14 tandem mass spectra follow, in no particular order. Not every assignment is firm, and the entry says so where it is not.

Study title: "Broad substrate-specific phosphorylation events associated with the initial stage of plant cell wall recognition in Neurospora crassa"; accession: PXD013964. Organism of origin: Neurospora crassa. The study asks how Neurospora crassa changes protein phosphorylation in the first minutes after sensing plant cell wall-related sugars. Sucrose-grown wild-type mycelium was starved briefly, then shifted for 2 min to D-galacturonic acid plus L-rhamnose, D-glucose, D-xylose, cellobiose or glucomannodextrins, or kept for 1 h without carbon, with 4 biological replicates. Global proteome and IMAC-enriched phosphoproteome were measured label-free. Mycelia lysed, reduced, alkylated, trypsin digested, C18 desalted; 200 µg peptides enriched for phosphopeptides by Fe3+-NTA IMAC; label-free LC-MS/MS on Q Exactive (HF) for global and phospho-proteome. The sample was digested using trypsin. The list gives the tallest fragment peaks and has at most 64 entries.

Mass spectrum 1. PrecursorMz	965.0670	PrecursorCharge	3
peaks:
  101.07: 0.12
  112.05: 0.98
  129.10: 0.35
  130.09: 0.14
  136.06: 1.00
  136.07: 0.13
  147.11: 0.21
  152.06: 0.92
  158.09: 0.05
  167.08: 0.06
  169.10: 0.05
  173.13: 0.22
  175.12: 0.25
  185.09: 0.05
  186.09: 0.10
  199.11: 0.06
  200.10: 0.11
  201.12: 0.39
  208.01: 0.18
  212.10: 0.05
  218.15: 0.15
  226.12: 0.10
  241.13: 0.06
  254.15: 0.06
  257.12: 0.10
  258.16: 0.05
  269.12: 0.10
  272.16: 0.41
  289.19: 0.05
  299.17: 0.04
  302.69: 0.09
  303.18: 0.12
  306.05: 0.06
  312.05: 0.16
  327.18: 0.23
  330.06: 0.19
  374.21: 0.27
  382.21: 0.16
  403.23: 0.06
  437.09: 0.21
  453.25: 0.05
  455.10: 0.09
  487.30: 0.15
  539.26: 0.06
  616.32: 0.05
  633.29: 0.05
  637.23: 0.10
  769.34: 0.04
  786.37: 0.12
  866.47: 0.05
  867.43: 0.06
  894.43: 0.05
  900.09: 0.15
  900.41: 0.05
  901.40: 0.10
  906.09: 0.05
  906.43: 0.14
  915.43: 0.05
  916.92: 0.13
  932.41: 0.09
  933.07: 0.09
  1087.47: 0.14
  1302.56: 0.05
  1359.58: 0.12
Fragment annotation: imm Q = 101.07 | y1-H2O = 129.10 | y1-NH3 = 130.09 | imm Y = 136.07 | y1 = 147.11 | y2-NH3 = 201.12 | y2 = 218.15 | b2-NH3 = 241.13 | NAA internal = 257.12 | b2 = 258.16 | y3-NH3 = 272.16 | y3 = 289.19 | b3-H3PO4 = 327.18 | y4 = 403.23 | b5-H3PO4 = 539.26 | b5 = 637.23 | y8 = 906.43 | precursor-H3PO4+++ = 932.41
Peptide: TRS(ph)PDYQQQY(ph)ESTRSPDYQNAAK (0.30); or TRS(ph)PDYQQQYESTRS(ph)PDYQNAAK (0.30); or TRS(ph)PDYQQQYES(ph)TRSPDYQNAAK (0.10); or TRS(ph)PDY(ph)QQQYESTRSPDYQNAAK (0.10)
Localization is not certain.

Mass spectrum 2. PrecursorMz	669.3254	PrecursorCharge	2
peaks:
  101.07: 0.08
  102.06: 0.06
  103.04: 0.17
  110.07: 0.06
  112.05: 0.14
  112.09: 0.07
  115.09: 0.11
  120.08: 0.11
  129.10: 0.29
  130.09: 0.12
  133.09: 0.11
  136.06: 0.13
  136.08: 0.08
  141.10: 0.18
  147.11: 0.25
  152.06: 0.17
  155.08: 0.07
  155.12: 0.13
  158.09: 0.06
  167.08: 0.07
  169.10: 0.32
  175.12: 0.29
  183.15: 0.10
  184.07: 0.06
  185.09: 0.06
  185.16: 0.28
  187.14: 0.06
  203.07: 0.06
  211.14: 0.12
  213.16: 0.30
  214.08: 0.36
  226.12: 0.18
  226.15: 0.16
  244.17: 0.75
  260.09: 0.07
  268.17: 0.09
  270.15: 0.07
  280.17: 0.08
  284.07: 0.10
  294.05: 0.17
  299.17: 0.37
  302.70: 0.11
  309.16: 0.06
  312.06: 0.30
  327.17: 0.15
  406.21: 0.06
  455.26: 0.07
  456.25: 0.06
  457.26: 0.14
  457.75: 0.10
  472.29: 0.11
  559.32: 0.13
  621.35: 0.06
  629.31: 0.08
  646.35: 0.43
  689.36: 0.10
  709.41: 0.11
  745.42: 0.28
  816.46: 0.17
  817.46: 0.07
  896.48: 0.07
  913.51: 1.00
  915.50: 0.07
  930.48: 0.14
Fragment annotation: imm R-NH3 = 112.09 | y1-NH3 = 158.09 | y1 = 175.12 | b3-H3PO4 = 214.08 | PAV internal = 268.17 | a3 = 284.07 | b3-H2O = 294.05 | b3 = 312.06 | b4-H3PO4 = 327.17 | y4-NH3 = 455.26 | y9++ = 457.26 | y4 = 472.29 | y5 = 559.32 | y6 = 646.35 | y7 = 745.42 | y8 = 816.46 | y9-NH3 = 896.48 | y9 = 913.51
Peptide: SGS(ph)LPAVSSPLSR (0.55); or S(ph)GSLPAVSSPLSR (0.45)
Localization is not certain.

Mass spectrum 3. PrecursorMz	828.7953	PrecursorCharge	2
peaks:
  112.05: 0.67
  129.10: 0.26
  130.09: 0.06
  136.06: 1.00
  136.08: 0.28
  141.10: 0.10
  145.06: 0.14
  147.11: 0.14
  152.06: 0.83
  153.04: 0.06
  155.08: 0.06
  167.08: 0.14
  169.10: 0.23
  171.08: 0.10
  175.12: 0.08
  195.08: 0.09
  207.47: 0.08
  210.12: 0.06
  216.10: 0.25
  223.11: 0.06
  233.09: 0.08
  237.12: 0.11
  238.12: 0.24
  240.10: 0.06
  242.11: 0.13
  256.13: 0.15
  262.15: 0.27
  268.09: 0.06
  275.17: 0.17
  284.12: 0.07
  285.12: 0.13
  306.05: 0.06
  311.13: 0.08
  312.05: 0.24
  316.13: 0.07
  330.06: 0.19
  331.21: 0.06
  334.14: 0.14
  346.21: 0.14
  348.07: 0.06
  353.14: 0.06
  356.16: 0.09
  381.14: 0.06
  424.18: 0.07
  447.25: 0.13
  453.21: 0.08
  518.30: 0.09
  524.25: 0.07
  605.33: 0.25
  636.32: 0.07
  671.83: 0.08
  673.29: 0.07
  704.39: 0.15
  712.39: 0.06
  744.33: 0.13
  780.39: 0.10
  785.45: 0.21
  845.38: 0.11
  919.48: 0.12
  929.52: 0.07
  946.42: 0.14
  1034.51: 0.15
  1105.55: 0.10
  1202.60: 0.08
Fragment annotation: imm Y = 136.08 | y1 = 175.12 | b2-H3PO4 = 233.09 | y2 = 262.15 | b3-H3PO4 = 334.14
Peptide: YS(ph)TYTTAS(ph)TGSDSR (0.05); or YS(ph)TYTT(ph)ASTGSDSR (0.05); or YS(ph)TYT(ph)TASTGSDSR (0.05); or YSTYT(ph)TAS(ph)TGSDSR (0.05)
Localization is not certain.

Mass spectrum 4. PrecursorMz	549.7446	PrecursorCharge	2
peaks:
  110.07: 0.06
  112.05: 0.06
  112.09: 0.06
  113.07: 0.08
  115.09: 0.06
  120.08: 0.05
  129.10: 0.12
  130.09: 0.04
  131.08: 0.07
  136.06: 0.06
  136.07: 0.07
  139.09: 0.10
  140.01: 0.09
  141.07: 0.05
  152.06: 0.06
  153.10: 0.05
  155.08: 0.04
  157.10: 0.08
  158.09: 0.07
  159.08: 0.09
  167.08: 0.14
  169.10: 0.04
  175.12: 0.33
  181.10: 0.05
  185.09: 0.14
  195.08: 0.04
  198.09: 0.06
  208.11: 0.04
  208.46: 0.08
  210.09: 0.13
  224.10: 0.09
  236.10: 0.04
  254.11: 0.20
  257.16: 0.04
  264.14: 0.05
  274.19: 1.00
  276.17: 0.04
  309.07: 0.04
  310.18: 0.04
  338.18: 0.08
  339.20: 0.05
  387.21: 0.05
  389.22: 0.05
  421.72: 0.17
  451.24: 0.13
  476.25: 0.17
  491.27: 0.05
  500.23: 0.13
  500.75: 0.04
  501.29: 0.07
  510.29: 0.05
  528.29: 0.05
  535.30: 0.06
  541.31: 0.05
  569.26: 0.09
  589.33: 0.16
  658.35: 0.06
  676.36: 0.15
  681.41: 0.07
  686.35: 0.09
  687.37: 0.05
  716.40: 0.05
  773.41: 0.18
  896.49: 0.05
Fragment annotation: imm R-NH3 = 112.09 | a2 = 131.08 | b2-H2O = 141.07 | PS-CO internal = 157.10 | y1-NH3 = 158.09 | b2 = 159.08 | PS-H2O internal = 167.08 | y1 = 175.12 | PS internal = 185.09 | y2-NH3 = 257.16 | y2 = 274.19 | y7++ = 387.21 | y3 = 389.22 | y8-H3PO4++ = 421.72 | y4 = 476.25 | PSLSD internal = 500.23 | y5 = 589.33 | y6-H2O = 658.35 | y6 = 676.36 | y7 = 773.41
Peptide: ASS(ph)PSLSDVR (0.98)
Share of listed intensity explained: 52%

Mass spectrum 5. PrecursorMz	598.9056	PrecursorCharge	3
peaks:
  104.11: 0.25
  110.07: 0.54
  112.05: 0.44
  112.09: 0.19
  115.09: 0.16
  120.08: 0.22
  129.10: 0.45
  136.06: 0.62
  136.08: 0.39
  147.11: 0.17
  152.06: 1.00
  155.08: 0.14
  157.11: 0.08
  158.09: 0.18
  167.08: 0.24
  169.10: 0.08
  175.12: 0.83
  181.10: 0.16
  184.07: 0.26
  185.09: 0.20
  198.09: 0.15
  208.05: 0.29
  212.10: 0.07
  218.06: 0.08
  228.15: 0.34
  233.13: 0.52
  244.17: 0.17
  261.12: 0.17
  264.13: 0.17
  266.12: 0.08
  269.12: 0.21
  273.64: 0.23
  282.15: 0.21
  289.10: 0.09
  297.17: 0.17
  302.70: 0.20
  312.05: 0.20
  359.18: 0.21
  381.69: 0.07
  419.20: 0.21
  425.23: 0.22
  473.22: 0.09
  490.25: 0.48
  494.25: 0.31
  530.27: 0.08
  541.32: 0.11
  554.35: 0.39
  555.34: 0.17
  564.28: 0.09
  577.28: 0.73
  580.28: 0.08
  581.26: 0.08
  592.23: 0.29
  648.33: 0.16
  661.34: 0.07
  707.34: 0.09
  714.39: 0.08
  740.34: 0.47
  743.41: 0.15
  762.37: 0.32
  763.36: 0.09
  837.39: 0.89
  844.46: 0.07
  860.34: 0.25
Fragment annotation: imm R-NH3 = 112.09 | imm Y = 136.08 | y1-H2O = 157.11 | y1-NH3 = 158.09 | y1 = 175.12 | b2 = 228.15 | PGN internal = 269.12 | b3-H3PO4 = 297.17 | y7++ = 419.20 | b4-H3PO4 = 425.23 | y4-NH3 = 473.22 | y4 = 490.25 | y5 = 577.28 | b5-H3PO4 = 592.23 | y6 = 740.34 | y7 = 837.39 | b8-H3PO4 = 860.34
Peptide: RAS(ph)QS(ph)PGNPYSPSMR (0.99)
Share of listed intensity explained: 37%

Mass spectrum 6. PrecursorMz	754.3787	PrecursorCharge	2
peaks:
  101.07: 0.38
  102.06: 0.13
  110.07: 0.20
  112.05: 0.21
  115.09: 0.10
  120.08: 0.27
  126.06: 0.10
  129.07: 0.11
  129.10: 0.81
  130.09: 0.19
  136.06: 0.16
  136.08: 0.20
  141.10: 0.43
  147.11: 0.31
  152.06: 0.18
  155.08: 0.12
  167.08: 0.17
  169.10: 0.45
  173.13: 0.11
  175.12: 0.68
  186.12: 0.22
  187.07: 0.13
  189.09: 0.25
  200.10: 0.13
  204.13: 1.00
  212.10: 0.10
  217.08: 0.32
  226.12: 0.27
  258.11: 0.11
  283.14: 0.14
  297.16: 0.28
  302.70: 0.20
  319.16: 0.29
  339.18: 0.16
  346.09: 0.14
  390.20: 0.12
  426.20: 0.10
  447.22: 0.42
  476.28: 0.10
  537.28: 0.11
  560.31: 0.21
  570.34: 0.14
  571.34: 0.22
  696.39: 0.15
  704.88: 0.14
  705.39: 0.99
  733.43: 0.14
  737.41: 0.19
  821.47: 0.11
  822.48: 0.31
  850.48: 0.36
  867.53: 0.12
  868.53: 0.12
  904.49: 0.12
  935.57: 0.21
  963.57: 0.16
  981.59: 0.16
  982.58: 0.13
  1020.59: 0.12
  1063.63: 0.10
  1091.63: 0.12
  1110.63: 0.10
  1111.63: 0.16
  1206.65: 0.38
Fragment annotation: y1-H2O = 129.10 | y1-NH3 = 130.09 | y1 = 147.11 | y2-H2O = 186.12 | y2 = 204.13 | y3 = 319.16 | b3-H3PO4 = 339.18 | y4 = 390.20 | y5 = 447.22 | b5-H3PO4 = 537.28 | y6 = 560.31 | precursor-H3PO4++ = 705.39 | b8-H3PO4 = 850.48 | b9-H3PO4 = 963.57 | b10-H3PO4 = 1020.59 | b11-H3PO4 = 1091.63 | b12-H3PO4 = 1206.65
Peptide: (ac)-AS(ph)RPTVTIIGADGK (0.65); or (ac)-ASRPT(ph)VTIIGADGK (0.25); or (ac)-ASRPTVT(ph)IIGADGK (0.10)
Localization is not certain.

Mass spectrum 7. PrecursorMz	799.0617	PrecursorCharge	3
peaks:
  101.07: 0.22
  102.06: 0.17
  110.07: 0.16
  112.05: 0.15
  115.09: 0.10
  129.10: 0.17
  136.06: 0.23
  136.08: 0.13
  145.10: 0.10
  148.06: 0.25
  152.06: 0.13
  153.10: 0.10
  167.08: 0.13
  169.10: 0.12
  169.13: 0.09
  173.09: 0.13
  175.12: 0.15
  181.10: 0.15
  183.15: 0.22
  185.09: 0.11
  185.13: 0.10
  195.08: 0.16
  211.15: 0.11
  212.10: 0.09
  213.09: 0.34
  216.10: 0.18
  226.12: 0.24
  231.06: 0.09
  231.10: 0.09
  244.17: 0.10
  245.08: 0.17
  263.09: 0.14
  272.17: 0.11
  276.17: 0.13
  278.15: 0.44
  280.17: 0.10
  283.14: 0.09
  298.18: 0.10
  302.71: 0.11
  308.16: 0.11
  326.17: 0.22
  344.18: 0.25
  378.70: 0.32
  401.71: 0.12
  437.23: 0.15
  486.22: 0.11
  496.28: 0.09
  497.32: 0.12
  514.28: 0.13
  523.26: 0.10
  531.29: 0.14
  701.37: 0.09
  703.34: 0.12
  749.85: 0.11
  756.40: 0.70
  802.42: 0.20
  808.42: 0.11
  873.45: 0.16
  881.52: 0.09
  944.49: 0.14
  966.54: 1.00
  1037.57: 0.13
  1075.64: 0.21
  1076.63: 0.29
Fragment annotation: imm Q = 101.07 | imm E = 102.06 | y1 = 175.12 | b2-H3PO4 = 181.10 | y2 = 272.17 | b3-H3PO4 = 278.15 | PQG internal = 283.14 | y7++ = 378.70 | y5 = 531.29 | b8-H3PO4 = 703.34 | y7 = 756.40 | b9-H3PO4 = 802.42 | b10-H3PO4 = 873.45 | b11-H3PO4 = 944.49 | y9 = 966.54 | y10 = 1037.57
Peptide: T(ph)PPPEAGAVAATSQAPIPQGTTPR (0.99)
Share of listed intensity explained: 38%

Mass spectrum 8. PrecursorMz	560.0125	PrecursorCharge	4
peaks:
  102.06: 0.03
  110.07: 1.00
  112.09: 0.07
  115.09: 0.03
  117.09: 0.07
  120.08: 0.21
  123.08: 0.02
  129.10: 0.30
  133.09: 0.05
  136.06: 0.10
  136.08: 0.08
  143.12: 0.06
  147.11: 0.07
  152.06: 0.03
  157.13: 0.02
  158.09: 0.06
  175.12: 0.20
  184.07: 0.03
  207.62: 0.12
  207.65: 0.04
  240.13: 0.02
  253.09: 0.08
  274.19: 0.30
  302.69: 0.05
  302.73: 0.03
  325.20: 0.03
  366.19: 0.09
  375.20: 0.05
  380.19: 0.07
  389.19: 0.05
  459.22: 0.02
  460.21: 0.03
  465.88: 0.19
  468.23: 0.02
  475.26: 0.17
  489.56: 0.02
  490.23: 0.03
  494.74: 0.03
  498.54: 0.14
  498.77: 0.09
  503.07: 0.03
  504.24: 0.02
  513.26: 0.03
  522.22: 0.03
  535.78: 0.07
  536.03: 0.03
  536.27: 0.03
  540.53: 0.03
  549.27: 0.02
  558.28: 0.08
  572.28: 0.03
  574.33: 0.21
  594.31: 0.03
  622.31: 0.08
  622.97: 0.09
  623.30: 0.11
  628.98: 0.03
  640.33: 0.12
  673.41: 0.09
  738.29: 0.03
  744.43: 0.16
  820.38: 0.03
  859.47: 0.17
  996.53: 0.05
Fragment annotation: imm H = 110.07 | imm R-NH3 = 112.09 | b2-NH3++ = 120.08 | y1-NH3 = 158.09 | y1 = 175.12 | HD internal = 253.09 | y2 = 274.19 | b3-H3PO4 = 325.20 | b9-H3PO4++ = 389.19 | b11-H3PO4++ = 468.23 | y5 = 475.26 | b15+++ = 498.54 | y10++ = 498.77 | b16+++ = 522.22 | b13-H3PO4++ = 572.28 | y6 = 574.33 | y7 = 673.41 | b8 = 738.29 | y8 = 744.43 | y9 = 859.47 | y10 = 996.53
Peptide: RVS(ph)GSGGGHGTAHHDAVVGSGVR (0.60); or RVSGS(ph)GGGHGTAHHDAVVGSGVR (0.35)
Localization is not certain.

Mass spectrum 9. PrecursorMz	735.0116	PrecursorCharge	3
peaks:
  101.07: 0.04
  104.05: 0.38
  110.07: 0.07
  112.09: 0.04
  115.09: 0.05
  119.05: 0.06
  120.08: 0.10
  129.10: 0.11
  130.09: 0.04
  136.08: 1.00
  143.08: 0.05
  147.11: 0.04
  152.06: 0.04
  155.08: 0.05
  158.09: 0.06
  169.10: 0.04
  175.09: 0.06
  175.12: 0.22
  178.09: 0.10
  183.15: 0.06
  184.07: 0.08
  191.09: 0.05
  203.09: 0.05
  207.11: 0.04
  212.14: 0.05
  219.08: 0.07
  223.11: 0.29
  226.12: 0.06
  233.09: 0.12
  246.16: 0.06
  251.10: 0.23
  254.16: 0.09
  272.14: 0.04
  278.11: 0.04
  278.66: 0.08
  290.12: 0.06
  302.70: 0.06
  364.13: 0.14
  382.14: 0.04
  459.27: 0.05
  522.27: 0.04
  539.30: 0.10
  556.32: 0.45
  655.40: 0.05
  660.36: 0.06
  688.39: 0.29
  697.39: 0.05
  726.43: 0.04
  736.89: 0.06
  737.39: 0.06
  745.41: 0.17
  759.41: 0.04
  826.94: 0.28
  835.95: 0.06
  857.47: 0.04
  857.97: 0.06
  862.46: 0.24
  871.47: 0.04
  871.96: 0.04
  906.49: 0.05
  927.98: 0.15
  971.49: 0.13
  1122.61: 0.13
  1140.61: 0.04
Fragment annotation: imm M = 104.05 | imm R-NH3 = 112.09 | imm Y = 136.08 | PG internal = 155.08 | y1-NH3 = 158.09 | MA-CO internal = 175.09 | y1 = 175.12 | SM-CO internal = 191.09 | MA internal = 203.09 | SM internal = 219.08 | a2 = 223.11 | b2-H2O = 233.09 | b2 = 251.10 | PR internal = 254.16 | y2-NH3 = 272.14 | YN internal = 278.11 | y5++ = 278.66 | SMA internal = 290.12 | b3-H2O = 364.13 | b3 = 382.14 | y4 = 459.27 | y5-NH3 = 539.30 | y5 = 556.32 | y6 = 655.40 | y13-H3PO4++ = 688.39 | y7 = 726.43 | y14-H3PO4++ = 745.41 | y15-H3PO4++ = 826.94 | y8 = 857.47 | y16-H3PO4++ = 862.46 | y17-H3PO4++ = 927.98 | y18-H3PO4++ = 971.49 | y11-H3PO4 = 1122.61
Peptide: YSMAYNPRPVS(ph)MAVPGLNR (0.99)
Share of listed intensity explained: 75%

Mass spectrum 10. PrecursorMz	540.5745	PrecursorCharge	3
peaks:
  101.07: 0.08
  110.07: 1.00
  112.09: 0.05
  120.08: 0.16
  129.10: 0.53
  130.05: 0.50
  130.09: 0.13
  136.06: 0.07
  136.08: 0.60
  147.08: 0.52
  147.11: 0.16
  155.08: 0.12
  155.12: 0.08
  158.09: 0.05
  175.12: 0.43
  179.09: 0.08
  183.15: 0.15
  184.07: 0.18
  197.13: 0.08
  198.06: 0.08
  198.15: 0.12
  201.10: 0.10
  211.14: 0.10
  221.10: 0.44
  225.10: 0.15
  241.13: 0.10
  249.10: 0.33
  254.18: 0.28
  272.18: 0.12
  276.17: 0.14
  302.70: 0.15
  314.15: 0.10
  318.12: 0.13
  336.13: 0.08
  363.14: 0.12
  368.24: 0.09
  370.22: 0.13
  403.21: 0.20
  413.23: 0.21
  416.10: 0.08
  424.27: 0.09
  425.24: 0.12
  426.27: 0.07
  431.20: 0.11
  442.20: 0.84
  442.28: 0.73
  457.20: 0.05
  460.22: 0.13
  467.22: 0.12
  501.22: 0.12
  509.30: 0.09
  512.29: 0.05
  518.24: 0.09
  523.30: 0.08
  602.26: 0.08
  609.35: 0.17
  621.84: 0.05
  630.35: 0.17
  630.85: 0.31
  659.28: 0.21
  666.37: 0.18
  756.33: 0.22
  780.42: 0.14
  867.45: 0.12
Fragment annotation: imm Q = 101.07 | imm H = 110.07 | imm R-NH3 = 112.09 | y1-NH3 = 158.09 | y1 = 175.12 | a2 = 221.10 | b2 = 249.10 | y2 = 276.17 | b3-H3PO4 = 318.12 | y3 = 413.23 | b3 = 416.10 | b4-H3PO4 = 431.20 | b9-H3PO4++ = 457.20 | y4 = 512.29 | b5-H3PO4 = 518.24 | y5 = 609.35 | y6 = 666.37 | y7 = 780.42 | y8 = 867.45
Peptide: (pyro)-QHS(ph)ISHSNGPVHTR (0.60); or (pyro)-QHSIS(ph)HSNGPVHTR (0.35)
Localization is not certain.

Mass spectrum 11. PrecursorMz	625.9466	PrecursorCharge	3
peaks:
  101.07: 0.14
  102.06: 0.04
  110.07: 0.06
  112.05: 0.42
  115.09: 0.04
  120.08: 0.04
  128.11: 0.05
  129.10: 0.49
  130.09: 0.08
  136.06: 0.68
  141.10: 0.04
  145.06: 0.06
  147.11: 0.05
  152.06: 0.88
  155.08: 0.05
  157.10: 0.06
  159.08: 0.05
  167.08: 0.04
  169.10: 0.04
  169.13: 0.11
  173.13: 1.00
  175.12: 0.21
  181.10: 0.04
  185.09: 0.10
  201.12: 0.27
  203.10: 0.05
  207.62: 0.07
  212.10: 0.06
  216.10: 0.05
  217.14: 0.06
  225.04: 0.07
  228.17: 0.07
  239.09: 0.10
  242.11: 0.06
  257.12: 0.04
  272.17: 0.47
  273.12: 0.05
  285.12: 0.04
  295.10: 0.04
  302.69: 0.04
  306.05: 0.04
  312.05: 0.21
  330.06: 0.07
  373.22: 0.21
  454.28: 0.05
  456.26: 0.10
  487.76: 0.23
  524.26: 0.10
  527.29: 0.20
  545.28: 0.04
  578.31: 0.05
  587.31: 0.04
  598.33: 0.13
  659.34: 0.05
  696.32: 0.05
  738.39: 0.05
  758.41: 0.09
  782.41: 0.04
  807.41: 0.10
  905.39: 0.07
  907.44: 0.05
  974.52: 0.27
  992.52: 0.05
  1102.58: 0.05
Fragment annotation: imm E = 102.06 | y1 = 175.12 | b2 = 228.17 | y3 = 373.22 | y4-H3PO4 = 456.26 | y5-H3PO4 = 527.29 | y6-H3PO4 = 598.33 | y6 = 696.32 | b8 = 758.41
Peptide: VKLSESGGPS(ph)SAAAT(ph)PTR (0.50); or VKLSESGGPSS(ph)AAAT(ph)PTR (0.35)
Localization is not certain.

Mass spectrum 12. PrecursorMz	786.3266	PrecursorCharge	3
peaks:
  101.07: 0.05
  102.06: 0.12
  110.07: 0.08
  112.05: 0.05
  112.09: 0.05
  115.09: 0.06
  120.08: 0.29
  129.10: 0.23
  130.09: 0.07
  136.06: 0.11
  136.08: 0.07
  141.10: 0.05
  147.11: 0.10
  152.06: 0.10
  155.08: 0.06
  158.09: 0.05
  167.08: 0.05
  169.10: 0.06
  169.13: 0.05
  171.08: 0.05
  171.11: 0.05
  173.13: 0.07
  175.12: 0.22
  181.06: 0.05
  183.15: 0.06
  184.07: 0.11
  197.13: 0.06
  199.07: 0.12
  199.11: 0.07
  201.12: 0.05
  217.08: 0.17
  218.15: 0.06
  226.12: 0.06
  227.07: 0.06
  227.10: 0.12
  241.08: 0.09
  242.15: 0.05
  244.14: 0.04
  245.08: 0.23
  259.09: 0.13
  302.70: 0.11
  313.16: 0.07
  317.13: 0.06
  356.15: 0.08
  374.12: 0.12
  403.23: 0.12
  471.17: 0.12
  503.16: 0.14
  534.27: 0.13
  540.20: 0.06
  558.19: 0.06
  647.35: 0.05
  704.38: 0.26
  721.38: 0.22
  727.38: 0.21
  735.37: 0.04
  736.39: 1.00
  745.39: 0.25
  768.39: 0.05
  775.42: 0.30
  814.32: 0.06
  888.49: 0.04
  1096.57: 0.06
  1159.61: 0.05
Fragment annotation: imm E = 102.06 | y1-H2O = 129.10 | y1-NH3 = 130.09 | y1 = 147.11 | y2-NH3 = 201.12 | a2 = 217.08 | y2 = 218.15 | b2-H2O = 227.07 | IAG internal = 242.15 | b2 = 245.08 | MNA internal = 317.13 | b3 = 374.12 | y4 = 403.23 | PEED internal = 471.17 | b4 = 503.16 | y5 = 534.27 | y6 = 647.35 | y7 = 704.38 | y8 = 775.42 | b7-H3PO4 = 814.32 | y9 = 888.49
Peptide: DEEEIS(ph)EPEEDSIAGIMNAAK (0.60); or DEEEISEPEEDS(ph)IAGIMNAAK (0.35)
Localization is not certain.

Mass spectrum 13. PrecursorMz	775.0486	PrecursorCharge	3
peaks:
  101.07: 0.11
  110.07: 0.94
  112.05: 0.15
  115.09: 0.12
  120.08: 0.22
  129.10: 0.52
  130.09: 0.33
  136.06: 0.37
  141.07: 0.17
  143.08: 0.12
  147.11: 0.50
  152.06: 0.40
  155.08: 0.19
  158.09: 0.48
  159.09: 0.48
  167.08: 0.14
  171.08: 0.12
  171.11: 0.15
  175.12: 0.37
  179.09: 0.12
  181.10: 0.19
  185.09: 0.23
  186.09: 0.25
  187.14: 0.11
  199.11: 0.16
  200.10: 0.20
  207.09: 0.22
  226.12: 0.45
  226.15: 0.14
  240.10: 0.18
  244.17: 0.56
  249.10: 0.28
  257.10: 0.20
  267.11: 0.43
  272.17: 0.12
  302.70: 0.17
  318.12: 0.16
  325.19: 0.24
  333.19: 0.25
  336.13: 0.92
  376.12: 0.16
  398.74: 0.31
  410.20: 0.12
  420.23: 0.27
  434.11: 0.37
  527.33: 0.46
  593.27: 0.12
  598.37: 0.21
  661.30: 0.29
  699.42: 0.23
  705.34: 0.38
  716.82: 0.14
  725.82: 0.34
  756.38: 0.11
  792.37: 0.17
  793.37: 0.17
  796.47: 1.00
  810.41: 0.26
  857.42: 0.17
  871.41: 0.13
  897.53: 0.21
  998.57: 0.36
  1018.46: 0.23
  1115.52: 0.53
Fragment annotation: a1 = 101.07 | y1-NH3 = 158.09 | y1 = 175.12 | b2 = 200.10 | b3-NH3 = 240.10 | y8++ = 398.74 | b5-NH3 = 410.20 | y5 = 527.33 | y6 = 598.37 | y7 = 699.42 | y8 = 796.47 | y10 = 998.57
Peptide: QAGLGT(ph)TASNTSGVTTPTAPAAIR (0.25); or QAGLGTTAS(ph)NTSGVTTPTAPAAIR (0.20); or QAGLGTT(ph)ASNTSGVTTPTAPAAIR (0.20); or QAGLGTTASNTS(ph)GVTTPTAPAAIR (0.15)
Localization is not certain.

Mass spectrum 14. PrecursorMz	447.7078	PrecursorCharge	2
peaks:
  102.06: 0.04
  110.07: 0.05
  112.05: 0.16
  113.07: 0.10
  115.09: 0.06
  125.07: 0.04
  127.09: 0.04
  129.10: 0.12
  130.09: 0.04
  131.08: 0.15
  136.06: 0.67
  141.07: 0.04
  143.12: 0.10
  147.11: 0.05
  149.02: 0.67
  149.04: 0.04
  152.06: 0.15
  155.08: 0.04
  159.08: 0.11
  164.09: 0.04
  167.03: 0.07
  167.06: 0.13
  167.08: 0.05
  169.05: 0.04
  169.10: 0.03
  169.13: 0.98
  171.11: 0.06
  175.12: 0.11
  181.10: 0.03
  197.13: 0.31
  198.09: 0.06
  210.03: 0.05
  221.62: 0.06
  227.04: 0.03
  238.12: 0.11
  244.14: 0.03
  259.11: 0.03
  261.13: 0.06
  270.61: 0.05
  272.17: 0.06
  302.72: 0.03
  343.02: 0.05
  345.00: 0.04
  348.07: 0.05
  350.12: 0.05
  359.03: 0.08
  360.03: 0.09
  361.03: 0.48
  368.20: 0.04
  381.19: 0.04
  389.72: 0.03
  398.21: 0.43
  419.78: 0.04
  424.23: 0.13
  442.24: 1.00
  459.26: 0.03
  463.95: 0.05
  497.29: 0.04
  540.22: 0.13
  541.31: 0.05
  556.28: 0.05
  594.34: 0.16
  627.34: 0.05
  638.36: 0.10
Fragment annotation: a2 = 131.08 | b2-H2O = 141.07 | b2 = 159.08 | y1 = 175.12 | y4-H3PO4++ = 221.62 | b3-H2O = 238.12 | y2-H3PO4 = 244.14 | y4++ = 270.61 | y4-H3PO4 = 442.24 | y4 = 540.22 | y5-H3PO4 = 541.31 | y6-H3PO4 = 638.36
Peptide: GTPVPTS(ph)R (0.80); or GTPVPT(ph)SR (0.15)
Localization is not certain.